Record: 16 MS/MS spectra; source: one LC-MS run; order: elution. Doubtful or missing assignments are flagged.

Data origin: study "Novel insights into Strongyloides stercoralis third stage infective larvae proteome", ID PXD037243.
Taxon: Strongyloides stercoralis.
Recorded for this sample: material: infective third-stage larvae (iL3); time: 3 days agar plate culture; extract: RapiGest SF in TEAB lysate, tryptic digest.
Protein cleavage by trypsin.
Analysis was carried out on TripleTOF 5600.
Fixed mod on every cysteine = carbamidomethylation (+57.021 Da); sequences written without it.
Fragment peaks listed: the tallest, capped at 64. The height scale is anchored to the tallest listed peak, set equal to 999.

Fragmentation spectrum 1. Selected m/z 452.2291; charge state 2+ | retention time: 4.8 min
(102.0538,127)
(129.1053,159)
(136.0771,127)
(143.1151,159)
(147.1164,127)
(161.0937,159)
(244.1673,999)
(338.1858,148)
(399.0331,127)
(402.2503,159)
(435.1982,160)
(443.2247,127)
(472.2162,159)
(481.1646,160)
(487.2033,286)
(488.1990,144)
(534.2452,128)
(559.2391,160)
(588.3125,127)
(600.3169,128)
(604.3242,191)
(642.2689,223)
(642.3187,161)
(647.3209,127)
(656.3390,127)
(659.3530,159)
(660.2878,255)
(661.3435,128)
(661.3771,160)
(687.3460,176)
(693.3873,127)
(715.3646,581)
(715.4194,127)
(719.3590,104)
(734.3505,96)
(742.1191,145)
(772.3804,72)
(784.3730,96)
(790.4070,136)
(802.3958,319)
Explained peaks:
mz,ion
244.1673,y2+
715.3646,y6+
802.3958,y7+
660.2878,b6+
784.3730,y7-H2O+
642.2689,b6-H2O+
161.0937,a2+
443.2247,precursor-H2O++
102.0538,imm E
First choice: TSNELDPK
Posterior probability: 45%

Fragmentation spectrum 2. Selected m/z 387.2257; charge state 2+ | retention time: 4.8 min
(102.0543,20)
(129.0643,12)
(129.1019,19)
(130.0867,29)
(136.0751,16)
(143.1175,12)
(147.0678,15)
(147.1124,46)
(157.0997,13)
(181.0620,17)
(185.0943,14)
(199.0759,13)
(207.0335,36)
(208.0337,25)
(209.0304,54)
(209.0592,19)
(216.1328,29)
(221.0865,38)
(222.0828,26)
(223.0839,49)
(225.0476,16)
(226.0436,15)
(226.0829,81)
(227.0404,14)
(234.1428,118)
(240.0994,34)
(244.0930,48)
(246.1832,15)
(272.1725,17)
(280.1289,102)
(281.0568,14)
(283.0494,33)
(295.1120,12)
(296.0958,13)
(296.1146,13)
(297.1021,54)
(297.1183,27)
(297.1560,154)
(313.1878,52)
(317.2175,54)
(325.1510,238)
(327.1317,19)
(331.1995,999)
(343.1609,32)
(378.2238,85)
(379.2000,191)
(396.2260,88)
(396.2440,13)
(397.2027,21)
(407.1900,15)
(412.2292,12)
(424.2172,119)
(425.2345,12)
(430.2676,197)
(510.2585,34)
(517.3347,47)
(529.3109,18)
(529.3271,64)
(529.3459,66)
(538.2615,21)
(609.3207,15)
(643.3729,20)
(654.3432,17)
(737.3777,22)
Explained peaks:
mz,ion
147.1124,y1+
234.1428,y2+
331.1995,y3+
430.2676,y4+
216.1328,b2+
129.1019,y1-H2O+
130.0867,y1-NH3+
313.1878,y3-H2O+
378.2238,precursor-H2O++
First choice: KSQVPSK
Posterior probability: 45%

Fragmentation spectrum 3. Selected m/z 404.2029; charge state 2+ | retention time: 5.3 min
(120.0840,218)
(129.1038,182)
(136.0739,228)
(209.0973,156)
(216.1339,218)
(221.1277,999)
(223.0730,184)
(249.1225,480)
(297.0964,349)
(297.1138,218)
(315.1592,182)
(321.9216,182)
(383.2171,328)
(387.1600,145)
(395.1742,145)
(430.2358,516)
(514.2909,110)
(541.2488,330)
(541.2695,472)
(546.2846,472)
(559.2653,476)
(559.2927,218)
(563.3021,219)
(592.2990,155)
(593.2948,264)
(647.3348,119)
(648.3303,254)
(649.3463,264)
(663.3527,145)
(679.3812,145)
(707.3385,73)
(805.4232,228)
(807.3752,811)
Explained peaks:
mz,ion
430.2358,y4+
559.2653,y5+
249.1225,b2+
129.1038,y1-H2O+
541.2695,y5-H2O+
221.1277,a2+
First choice: TFEPEGK
Posterior probability: 40%

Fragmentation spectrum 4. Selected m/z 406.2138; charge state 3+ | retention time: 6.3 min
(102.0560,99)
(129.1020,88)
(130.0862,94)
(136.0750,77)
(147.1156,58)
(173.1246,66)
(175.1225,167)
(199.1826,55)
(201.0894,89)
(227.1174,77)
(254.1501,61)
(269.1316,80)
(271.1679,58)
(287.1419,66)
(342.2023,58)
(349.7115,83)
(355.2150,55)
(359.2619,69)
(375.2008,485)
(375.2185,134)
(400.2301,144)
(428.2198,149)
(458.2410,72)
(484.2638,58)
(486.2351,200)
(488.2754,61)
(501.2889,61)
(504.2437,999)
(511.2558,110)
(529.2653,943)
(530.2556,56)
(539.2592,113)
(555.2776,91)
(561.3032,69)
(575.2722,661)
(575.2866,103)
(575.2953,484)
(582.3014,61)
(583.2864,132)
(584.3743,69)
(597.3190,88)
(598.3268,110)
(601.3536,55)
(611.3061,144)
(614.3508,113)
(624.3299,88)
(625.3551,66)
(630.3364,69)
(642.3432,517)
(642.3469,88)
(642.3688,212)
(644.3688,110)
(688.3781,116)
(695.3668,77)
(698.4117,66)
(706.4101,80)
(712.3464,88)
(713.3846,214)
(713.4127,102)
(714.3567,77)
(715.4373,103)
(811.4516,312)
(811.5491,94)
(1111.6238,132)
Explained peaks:
mz,ion
375.2008,y3+
504.2437,y4+
529.2653,b5+
642.3469,b6+
713.3846,b7+
486.2351,y4-H2O+
254.1501,b3-NH3+
511.2558,b5-H2O+
624.3299,b6-H2O+
695.3668,b7-H2O+
614.3508,a6+
201.0894,int(AE)
102.0560,imm E
First choice: KAAEELAEAER
Posterior probability: 90%
PTMs: none | Calculated mass: 1215.6095 Da | Share of listed intensity explained: 36%

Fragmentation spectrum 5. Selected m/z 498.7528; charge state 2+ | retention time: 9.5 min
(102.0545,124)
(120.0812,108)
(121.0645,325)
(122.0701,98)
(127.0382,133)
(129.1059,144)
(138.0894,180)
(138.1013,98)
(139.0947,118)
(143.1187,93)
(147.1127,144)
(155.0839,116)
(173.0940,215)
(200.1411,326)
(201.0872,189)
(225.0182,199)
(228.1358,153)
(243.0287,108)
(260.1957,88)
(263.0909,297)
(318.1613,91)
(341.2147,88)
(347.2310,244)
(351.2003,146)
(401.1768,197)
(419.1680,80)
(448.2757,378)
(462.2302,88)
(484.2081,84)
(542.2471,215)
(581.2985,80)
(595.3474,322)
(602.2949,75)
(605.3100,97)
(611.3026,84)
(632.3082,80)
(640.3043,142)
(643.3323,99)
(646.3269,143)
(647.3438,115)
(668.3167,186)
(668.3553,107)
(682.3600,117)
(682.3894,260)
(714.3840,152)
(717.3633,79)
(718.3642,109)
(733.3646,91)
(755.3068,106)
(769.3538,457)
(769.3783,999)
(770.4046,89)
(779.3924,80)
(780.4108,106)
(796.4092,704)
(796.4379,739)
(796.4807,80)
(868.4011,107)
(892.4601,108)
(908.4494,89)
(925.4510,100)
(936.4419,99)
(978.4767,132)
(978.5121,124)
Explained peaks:
mz,ion
147.1127,y1+
260.1957,y2+
347.2310,y3+
448.2757,y4+
595.3474,y5+
682.3894,y6+
796.4092,y7+
925.4510,y8+
201.0872,b2+
779.3924,y7-NH3+
908.4494,y8-NH3+
173.0940,a2+
102.0545,imm E
120.0812,imm F
First choice: AENSFTSIK
Posterior probability: 99%
PTMs: none | Calculated mass: 995.4924 Da | Share of listed intensity explained: 27%

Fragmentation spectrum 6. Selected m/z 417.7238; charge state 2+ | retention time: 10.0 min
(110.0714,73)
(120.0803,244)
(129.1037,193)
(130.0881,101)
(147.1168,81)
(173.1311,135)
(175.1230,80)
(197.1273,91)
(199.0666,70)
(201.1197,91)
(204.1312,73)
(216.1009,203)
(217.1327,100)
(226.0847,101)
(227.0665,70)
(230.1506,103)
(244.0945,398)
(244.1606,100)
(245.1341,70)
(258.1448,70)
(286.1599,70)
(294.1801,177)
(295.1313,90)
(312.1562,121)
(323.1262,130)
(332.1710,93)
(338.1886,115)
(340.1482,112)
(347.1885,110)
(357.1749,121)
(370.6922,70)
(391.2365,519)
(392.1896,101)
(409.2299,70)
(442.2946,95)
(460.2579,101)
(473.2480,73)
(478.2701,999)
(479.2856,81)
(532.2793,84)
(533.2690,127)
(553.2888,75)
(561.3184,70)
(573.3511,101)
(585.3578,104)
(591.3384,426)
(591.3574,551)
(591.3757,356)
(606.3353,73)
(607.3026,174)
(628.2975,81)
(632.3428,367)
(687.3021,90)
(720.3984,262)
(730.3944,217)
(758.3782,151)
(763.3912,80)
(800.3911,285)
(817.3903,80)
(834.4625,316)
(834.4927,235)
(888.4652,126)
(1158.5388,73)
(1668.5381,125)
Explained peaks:
mz,ion
294.1801,y2+
391.2365,y3+
478.2701,y4+
591.3574,y5+
720.3984,y6+
244.0945,b2+
357.1749,b3+
129.1037,y1-H2O+
130.0881,y1-NH3+
460.2579,y4-H2O+
226.0847,b2-H2O+
227.0665,b2-NH3+
340.1482,b3-NH3+
216.1009,a2+
120.0803,imm F
First choice: NEISPFK
Posterior probability: 90%
PTMs: none | Calculated mass: 833.4283 Da | Share of listed intensity explained: 40% | Species: Strongyloides stercoralis

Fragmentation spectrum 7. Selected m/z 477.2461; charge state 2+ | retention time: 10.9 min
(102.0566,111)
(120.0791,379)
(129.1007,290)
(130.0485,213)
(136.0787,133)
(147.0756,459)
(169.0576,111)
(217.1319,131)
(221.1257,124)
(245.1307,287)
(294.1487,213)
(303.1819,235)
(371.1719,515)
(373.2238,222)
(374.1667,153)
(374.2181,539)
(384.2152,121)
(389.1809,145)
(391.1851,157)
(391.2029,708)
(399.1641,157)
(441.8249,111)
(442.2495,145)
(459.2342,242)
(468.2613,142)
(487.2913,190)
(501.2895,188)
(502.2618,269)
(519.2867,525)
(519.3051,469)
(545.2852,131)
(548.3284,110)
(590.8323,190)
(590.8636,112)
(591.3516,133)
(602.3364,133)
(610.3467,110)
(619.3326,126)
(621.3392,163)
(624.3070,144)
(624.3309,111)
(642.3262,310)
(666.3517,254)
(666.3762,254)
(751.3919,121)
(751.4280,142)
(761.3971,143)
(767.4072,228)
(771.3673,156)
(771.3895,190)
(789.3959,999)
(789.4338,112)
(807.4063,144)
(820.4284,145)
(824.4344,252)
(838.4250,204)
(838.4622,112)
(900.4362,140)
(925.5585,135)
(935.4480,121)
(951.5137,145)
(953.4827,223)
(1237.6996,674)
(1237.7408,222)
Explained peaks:
mz,ion
147.0756,y1+
294.1487,y2+
391.2029,y3+
519.2867,y4+
666.3517,y5+
767.4072,y6+
384.2152,y6++
824.4344,y7+
807.4063,b7+
130.0485,y1-NH3+
374.1667,y3-NH3+
502.2618,y4-NH3+
169.0576,b2-H2O+
642.3262,b6-H2O+
789.3959,b7-H2O+
102.0566,a1+
373.2238,int(FKP)
120.0791,imm F
First choice: EGTFKPFQ
Posterior probability: 99%
PTMs: none | Calculated mass: 952.4654 Da | Share of listed intensity explained: 39% | Species: Strongyloides stercoralis

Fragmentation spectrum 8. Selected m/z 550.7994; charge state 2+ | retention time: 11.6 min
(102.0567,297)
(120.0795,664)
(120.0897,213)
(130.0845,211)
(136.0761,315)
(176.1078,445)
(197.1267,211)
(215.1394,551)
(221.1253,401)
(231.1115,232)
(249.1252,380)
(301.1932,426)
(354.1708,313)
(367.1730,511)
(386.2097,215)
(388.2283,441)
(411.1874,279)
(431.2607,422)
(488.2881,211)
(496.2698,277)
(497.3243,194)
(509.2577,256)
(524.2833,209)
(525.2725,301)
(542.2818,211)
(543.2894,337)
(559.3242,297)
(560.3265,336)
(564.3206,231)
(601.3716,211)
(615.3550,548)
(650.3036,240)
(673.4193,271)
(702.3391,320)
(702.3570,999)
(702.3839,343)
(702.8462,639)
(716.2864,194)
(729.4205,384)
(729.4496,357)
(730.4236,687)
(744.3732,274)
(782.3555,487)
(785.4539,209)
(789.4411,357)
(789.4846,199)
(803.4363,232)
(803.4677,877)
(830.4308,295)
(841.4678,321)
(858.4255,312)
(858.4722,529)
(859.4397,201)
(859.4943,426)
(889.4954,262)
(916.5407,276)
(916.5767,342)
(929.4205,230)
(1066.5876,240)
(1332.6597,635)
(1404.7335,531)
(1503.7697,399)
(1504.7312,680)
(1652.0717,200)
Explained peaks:
mz,ion
431.2607,y4+
559.3242,y5+
729.4205,y7+
858.4722,y8+
542.2818,b5+
130.0845,y1-NH3+
354.1708,b3-H2O+
411.1874,b4-H2O+
102.0567,a1+
215.1394,a2+
First choice: ELEGLQNLGK
Posterior probability: 75%

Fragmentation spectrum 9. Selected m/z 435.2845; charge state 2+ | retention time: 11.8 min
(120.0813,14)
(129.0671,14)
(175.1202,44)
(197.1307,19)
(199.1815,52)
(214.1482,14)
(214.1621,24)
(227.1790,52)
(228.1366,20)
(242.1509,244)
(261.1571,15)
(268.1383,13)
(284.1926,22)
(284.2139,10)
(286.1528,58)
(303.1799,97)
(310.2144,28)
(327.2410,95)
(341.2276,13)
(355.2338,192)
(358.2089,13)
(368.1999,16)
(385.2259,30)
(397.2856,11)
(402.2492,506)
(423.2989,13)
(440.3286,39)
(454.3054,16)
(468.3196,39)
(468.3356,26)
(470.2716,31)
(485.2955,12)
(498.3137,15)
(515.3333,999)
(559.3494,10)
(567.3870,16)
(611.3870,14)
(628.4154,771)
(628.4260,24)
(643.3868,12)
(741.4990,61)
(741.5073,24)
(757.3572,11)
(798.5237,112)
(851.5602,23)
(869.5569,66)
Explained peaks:
mz,ion
175.1202,y1+
303.1799,y2+
402.2492,y3+
515.3333,y4+
628.4154,y5+
741.4990,y6+
798.5237,y7+
129.0671,b2+
242.1509,b3+
355.2338,b4+
468.3196,b5+
567.3870,b6+
286.1528,y2-NH3+
385.2259,y3-NH3+
611.3870,y5-NH3+
327.2410,a4+
440.3286,a5+
869.5569,precursor+
228.1366,int(VQ)
397.2856,int(GLLI)
454.3054,int(LIVQ)
First choice: AGLLIVQR
Posterior probability: 99%
PTMs: none | Calculated mass: 868.5494 Da | Share of listed intensity explained: 87%

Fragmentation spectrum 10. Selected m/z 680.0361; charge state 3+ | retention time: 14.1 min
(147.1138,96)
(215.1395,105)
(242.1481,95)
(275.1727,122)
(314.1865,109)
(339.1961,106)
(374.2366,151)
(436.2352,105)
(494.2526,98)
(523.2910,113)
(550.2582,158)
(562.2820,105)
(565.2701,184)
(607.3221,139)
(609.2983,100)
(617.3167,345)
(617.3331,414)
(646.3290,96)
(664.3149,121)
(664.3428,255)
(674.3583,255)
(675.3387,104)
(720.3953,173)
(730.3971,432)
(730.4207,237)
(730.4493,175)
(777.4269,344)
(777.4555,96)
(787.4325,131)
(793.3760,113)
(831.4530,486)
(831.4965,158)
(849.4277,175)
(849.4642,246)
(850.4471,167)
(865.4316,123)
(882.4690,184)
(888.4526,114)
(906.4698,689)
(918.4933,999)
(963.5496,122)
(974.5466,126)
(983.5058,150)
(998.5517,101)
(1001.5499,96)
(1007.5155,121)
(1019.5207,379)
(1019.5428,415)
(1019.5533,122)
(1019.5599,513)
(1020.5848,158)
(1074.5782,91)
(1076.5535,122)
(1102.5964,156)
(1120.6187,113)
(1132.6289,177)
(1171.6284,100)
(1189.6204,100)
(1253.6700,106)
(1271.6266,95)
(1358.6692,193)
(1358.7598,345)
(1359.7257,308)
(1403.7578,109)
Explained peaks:
mz,ion
147.1138,y1+
275.1727,y2+
607.3221,y5+
720.3953,y6+
1019.5533,y9+
1120.6187,y10+
918.4933,b8+
1019.5428,b9+
1076.5535,b10+
882.4690,b16++
1102.5964,y10-H2O+
1001.5499,b9-H2O+
674.3583,precursor-NH3+++
First choice: DLTTKVLM[Oxidation]TGELINAFQK
Posterior probability: 45%

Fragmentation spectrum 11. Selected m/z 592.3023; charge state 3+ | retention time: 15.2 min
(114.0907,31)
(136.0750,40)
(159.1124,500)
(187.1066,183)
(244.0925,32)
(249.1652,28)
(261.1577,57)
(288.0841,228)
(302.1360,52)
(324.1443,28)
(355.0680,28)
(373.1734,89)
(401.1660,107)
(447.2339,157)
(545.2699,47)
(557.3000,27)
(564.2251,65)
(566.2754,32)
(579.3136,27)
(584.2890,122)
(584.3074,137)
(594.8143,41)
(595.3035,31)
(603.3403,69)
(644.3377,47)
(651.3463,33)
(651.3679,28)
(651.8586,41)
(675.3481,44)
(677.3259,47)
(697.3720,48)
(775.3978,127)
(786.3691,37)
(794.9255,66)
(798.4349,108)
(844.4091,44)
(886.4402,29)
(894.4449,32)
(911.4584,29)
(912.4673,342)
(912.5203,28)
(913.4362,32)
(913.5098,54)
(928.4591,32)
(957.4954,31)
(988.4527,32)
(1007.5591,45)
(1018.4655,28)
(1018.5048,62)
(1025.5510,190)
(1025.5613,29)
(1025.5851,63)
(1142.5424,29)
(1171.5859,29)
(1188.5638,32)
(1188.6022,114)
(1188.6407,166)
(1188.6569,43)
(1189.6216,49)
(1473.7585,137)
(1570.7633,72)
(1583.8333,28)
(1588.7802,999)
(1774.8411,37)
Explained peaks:
mz,ion
603.3403,y5+
775.3978,y7+
1018.4655,y9+
566.2754,y10++
651.3463,y12++
545.2699,b5+
644.3377,b6+
886.4402,y8-NH3+
First choice: VCTLAVIDQGDSDIIR
Posterior probability: 90%
PTMs: only the fixed ones | Calculated mass: 1773.8931 Da | Share of listed intensity explained: 7% | Species: Strongyloides stercoralis

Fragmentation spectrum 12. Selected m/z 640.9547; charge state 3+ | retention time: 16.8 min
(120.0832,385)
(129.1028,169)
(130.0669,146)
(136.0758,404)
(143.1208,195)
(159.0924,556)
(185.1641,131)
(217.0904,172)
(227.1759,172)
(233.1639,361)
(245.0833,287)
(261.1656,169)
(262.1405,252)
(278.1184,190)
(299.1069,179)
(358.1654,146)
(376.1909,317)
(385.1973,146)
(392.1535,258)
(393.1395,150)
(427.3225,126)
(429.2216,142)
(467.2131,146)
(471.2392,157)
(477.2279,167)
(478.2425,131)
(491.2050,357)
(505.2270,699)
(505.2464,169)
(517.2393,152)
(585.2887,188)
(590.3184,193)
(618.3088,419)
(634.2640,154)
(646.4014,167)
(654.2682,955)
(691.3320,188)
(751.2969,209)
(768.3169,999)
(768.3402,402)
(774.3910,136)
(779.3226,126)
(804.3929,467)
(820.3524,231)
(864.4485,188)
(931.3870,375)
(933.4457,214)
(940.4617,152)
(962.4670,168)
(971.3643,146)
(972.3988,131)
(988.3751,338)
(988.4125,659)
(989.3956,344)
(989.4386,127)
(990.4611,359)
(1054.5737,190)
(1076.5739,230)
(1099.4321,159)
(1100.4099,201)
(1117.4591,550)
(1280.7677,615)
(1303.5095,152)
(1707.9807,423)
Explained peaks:
mz,ion
262.1405,y2+
491.2050,y4+
654.2682,y5+
768.3169,y6+
931.3870,y7+
988.4125,y8+
1117.4591,y9+
1303.5095,y10+
376.1909,b3+
505.2270,b4+
618.3088,b5+
804.3929,b6+
933.4457,b7+
990.4611,b8+
129.1028,y1-H2O+
358.1654,y3-H2O+
751.2969,y6-NH3+
971.3643,y8-NH3+
1099.4321,y9-H2O+
1100.4099,y9-NH3+
233.1639,a2+
590.3184,a5+
962.4670,a8+
393.1395,int(NYD)
120.0832,imm F
136.0758,imm Y
159.0924,imm W
First choice: IFDEIWEGYNYDNDK
Posterior probability: 99%
PTMs: none | Calculated mass: 1919.8214 Da | Share of listed intensity explained: 57%

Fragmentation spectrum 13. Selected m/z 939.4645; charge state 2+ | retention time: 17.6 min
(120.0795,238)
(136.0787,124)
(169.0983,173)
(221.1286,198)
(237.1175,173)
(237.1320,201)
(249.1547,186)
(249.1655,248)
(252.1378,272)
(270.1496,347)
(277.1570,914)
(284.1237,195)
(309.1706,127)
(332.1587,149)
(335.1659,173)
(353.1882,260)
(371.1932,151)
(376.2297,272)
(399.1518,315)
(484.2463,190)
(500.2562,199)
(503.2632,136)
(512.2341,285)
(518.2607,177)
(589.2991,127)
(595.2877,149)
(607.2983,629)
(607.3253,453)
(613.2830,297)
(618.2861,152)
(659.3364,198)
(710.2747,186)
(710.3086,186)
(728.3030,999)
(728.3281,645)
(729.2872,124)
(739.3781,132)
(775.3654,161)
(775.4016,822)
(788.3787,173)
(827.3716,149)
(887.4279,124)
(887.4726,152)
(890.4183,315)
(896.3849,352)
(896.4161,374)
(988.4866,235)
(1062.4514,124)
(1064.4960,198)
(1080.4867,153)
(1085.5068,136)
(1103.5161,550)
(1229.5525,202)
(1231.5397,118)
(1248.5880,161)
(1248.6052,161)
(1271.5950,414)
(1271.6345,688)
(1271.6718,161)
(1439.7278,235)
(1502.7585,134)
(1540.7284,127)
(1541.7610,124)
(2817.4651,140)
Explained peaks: none made
First choice: no peptide assigned

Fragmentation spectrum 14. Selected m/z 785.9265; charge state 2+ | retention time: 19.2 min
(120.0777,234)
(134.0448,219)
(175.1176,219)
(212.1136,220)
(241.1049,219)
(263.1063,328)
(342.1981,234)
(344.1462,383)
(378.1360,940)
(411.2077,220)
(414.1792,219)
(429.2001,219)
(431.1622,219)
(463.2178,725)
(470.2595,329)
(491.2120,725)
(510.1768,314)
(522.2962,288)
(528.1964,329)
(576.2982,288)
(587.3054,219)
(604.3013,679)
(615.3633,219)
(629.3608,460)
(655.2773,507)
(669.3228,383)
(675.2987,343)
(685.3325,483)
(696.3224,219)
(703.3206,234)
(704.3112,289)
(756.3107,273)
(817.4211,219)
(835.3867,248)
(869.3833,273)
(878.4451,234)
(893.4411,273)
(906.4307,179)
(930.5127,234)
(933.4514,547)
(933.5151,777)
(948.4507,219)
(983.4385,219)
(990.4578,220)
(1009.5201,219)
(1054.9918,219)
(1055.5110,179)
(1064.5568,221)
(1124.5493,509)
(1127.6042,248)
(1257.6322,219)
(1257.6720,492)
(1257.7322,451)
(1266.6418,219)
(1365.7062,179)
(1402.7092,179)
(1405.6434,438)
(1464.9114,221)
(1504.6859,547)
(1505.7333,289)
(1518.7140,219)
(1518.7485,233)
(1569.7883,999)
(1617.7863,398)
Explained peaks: none made
First choice: unidentified

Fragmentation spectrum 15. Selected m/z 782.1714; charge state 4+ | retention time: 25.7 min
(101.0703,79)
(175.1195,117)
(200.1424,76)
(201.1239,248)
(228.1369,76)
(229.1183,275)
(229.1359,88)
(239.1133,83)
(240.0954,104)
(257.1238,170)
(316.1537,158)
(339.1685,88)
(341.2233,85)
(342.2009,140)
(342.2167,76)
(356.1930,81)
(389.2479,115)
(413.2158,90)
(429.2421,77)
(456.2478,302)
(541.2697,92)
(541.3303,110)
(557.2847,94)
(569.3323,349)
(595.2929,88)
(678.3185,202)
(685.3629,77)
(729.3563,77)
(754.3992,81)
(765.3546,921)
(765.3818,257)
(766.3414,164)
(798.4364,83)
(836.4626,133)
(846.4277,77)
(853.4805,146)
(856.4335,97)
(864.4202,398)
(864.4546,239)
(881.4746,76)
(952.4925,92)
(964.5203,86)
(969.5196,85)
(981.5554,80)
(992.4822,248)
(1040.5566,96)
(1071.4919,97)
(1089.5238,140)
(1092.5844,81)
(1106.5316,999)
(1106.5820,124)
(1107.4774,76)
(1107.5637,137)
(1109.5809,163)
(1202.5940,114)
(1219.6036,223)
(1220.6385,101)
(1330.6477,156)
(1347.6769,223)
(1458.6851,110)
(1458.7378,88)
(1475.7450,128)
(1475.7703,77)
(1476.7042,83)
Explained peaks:
mz,ion
175.1195,y1+
389.2479,y3+
678.3185,y5+
765.3546,y6+
864.4202,y7+
992.4822,y8+
1106.5316,y9+
1219.6036,y10+
1347.6769,y11+
1475.7450,y12+
952.4925,y16++
229.1183,b2+
342.2009,b3+
456.2478,b4+
569.3323,b5+
754.3992,b7+
853.4805,b8+
981.5554,b9+
1109.5809,b10+
846.4277,y7-H2O+
1202.5940,y10-NH3+
1330.6477,y11-NH3+
1458.6851,y12-NH3+
729.3563,y12-H2O++
836.4626,b8-NH3+
964.5203,b9-NH3+
1092.5844,b10-NH3+
201.1239,a2+
541.3303,a5+
257.1238,int(QQ)
356.1930,int(QVQ)
413.2158,int(NIGQ)
101.0703,imm Q
First choice: DLLNIGQVQQLSDLIQQINQVSCETIR
Posterior probability: 99%
PTMs: only the fixed ones | Calculated mass: 3124.6187 Da | Share of listed intensity explained: 67% | Species: Strongyloides stercoralis

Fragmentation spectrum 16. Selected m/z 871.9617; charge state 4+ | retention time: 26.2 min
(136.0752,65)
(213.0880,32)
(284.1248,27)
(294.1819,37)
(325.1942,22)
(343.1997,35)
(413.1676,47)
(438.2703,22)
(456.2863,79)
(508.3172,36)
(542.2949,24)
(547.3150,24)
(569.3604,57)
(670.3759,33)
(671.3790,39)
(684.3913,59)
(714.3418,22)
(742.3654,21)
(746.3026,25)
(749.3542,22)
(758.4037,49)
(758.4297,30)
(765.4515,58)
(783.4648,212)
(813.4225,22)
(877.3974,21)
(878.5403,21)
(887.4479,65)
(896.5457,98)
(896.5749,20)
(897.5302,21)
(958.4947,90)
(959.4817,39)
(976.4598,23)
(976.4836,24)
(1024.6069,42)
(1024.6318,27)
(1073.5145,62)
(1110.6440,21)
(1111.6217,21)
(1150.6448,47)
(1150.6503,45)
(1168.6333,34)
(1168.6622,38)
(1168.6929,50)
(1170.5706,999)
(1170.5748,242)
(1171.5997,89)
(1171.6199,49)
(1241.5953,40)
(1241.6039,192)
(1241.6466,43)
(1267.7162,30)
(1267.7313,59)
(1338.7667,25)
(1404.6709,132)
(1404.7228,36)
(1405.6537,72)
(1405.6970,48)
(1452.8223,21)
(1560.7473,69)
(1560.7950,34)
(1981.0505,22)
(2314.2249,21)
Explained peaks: none made
First choice: no reliable match